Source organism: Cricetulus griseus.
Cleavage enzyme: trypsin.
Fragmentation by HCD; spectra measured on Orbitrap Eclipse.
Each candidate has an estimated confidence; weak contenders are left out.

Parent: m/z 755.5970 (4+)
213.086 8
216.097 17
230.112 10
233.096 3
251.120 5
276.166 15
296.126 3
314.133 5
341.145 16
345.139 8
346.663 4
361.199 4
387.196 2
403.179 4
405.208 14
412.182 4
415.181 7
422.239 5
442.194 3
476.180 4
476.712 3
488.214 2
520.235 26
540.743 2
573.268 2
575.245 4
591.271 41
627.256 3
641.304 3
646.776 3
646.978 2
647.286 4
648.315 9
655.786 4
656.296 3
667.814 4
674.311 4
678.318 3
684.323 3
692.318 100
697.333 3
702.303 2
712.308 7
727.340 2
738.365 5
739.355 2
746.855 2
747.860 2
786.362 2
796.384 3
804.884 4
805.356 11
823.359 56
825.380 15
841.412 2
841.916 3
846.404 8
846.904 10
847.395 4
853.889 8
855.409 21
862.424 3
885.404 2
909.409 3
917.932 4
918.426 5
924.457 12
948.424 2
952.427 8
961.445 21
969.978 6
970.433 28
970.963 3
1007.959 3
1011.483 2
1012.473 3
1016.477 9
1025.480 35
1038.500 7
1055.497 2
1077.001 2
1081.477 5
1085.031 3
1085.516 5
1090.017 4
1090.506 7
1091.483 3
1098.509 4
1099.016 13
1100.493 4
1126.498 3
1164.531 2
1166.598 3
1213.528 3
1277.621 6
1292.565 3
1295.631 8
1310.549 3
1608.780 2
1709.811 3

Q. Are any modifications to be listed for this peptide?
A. Nope.

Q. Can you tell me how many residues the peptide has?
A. A total of 26 residues.

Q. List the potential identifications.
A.
1. SQEMVHLVNKEPSETPDQFMTADETR (prob. 99%)

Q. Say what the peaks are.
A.
| m/z | ion |
|---|---|
| 213.086 | PD internal |
| 216.097 | b2+ |
| 233.096 | MT internal |
| 276.166 | y2+ |
| 314.133 | EPS internal |
| 341.145 | PDQ internal |
| 345.139 | b3+ |
| 346.663 | y6++ |
| 387.196 | y3-H2O+ |
| 403.179 | y7-H2O++ |
| 405.208 | y3+ |
| 412.182 | y7++ |
| 415.181 | PSET internal |
| 442.194 | TPDQ internal |
| 476.180 | b4+ |
| 476.712 | y8-H2O++ |
| 488.214 | QEMV internal |
| 520.235 | y4+ |
| 540.743 | y9-H2O++ |
| 575.245 | b5+ |
| 591.271 | y5+ |
| 627.256 | PSETPD internal |
| 641.304 | b17+++ |
| 646.776 | y11-H2O++ |
| 648.315 | b11++ |
| 655.786 | y11++ |
| 674.311 | y6-H2O+ |
| 692.318 | y6+ |
| 712.308 | b6+ |
| 804.884 | b14++ |
| 805.356 | y7-H2O+ |
| 823.359 | y7+ |
| 846.404 | b15-H2O++ |
| 846.904 | b15-NH3++ |
| 855.409 | b15++ |
| 924.457 | b8+ |
| 961.445 | b17++ |
| 970.433 | y8+ |
| 1016.477 | b18-H2O++ |
| 1025.480 | b18++ |
| 1038.500 | b9+ |
| 1090.017 | b19-H2O++ |
| 1090.506 | b19-NH3++ |
| 1099.016 | b19++ |
| 1164.531 | b20++ |
| 1166.598 | b10+ |
| 1277.621 | b11-H2O+ |
| 1292.565 | y11-H2O+ |
| 1295.631 | b11+ |
| 1608.780 | b14+ |
| 1709.811 | b15+ |

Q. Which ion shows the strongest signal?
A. The peak at m/z 692.318 belongs to y6+, i.e. the last 6 residues (TADETR), charge 1+.

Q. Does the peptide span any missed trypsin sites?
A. Cleavage was missed after K10, for a total of 1.